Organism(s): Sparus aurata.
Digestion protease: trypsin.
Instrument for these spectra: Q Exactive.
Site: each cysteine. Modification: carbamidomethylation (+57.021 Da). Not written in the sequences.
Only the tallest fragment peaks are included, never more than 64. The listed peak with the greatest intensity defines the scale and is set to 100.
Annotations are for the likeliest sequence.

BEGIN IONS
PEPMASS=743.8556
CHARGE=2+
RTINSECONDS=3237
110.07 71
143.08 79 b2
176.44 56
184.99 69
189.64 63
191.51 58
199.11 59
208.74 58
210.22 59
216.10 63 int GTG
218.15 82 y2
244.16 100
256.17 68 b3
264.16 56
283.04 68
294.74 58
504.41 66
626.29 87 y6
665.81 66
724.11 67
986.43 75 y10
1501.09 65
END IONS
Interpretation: AALSGTGGM(+15.99)VGYGMAK (confidence 90%)
Chemical formula: C62H103N17O21S2
Theoretical neutral mass: 1485.6956 Da
Precursor error: +0.7 ppm
Cleavages seen: 5 of 15
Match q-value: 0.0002
Protein's organism: Sparus aurata